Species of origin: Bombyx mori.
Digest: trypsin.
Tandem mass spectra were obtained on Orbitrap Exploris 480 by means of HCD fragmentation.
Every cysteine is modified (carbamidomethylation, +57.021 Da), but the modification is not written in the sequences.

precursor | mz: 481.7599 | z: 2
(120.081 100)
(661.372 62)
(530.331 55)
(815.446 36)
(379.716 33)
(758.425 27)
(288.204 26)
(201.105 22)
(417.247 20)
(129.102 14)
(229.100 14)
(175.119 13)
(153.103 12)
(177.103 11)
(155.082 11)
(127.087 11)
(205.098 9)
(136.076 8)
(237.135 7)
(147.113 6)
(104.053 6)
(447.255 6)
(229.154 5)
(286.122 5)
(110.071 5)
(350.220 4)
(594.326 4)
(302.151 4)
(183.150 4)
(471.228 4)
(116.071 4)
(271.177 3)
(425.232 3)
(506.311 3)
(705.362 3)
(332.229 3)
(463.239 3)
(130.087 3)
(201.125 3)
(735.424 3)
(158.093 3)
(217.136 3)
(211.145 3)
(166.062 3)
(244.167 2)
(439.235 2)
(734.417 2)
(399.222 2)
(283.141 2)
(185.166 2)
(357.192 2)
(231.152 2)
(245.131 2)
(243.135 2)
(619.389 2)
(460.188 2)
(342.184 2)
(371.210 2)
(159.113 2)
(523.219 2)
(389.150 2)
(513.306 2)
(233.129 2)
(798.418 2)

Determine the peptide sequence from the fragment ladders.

The precursor m/z of 481.7599 at charge 2+ translates to a neutral mass of 961.505 Da.

In the y series, reading runs from the C-terminus and begins at water plus a proton (19.018):
y1 175.119: +156.101 = R
y2 288.204: +113.085 = L/I
y3 417.247: +129.043 = E
y4 530.331: +113.084 = L/I
y5 661.372: +131.041 = M
y6 758.425: +97.053 = P
y7 815.446: +57.021 = G
How far from the last y ion to MH+? 147.07 = F

b series, N-terminal end first, starting from the mass of a proton (1.007):
b2 205.098: +204.091 = a gap consistent with F + G
b3 302.151: +97.053 = P

The peptide FGPMIEIR is the match, with a theoretical mass of 961.506 Da. These steps cannot tell L from I.

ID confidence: confident, 99%
Matched peaks: 120.081 (immonium F), 661.372 (y5), 530.331 (y4), 815.446 (y7), 379.716 (y6²⁺), 758.425 (y6), 288.204 (y2), 201.105 (int. PM-CO), 417.247 (y3), 229.100 (int. PM), 175.119 (y1), 177.103 (a2), 155.082 (int. GP), 127.087 (int. GP-CO), 205.098 (b2), 104.053 (immonium M), 286.122 (int. GPM), 302.151 (b3), 471.228 (int. PMIE), 271.177 (y2-NH3), 158.093 (y1-NH3), 217.136 (int. MI-CO), 399.222 (y7-H2O²⁺), 245.131 (int. MI), 243.135 (int. IE), 342.184 (int. PMI), 513.306 (y4-NH3), 798.418 (y7-NH3)